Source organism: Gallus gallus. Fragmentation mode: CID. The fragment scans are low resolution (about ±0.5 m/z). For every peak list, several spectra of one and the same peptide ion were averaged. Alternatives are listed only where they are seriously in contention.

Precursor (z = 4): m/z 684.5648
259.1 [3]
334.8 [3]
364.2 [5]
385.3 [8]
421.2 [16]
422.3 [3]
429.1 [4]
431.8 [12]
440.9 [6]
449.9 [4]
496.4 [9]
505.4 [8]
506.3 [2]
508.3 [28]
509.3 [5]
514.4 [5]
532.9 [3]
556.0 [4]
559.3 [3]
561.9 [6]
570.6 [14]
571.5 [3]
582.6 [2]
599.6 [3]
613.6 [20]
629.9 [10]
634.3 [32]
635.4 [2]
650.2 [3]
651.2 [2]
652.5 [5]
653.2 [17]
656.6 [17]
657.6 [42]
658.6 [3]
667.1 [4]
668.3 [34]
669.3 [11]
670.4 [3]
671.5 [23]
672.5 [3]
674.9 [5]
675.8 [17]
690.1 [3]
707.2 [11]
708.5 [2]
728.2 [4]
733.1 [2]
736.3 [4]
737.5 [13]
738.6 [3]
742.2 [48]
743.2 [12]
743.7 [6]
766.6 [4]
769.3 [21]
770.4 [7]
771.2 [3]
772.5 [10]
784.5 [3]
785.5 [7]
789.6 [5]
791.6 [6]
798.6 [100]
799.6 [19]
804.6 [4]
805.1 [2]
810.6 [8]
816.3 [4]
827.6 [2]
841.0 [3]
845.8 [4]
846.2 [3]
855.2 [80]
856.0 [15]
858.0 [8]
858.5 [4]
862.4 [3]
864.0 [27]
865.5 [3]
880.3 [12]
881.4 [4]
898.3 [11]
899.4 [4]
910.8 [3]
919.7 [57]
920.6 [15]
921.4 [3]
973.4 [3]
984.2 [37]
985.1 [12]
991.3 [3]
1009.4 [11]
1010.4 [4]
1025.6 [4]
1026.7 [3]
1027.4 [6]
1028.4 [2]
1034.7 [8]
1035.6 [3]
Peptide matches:
1. LAHSC[+57.0215]SAFVHSWVLLEETC[+57.0215]SGGC[+57.0215]K (prob. 99%)
Monoisotopic mass: 2734.2302 Da
Backbone bonds with an ion: 11 of 23
Organism: Gallus gallus
Order not fixed by the main ion series: L1-V9, H10-V13
Explained peaks:
y4	421.2
y5	508.3
y6	668.3
y7	769.3
y7(2+)	385.3
y8	898.3
y9	1027.4
b9	973.4
b13(2+)	742.2
b14(2+)	798.6
b15(2+)	855.2
b16(2+)	919.7
b16(3+)	613.6
b17(2+)	984.2
b17(3+)	656.6
b20(3+)	772.5
b22(3+)	810.6
b23(3+)	864.0
y8-H2O	880.3
y9-H2O	1009.4
b15(3+) or y10(2+)	570.6
y4 13C	422.3
y5 13C	509.3
y6 13C	669.3
y7 13C	770.4
y8 13C	899.4
y9 13C	1028.4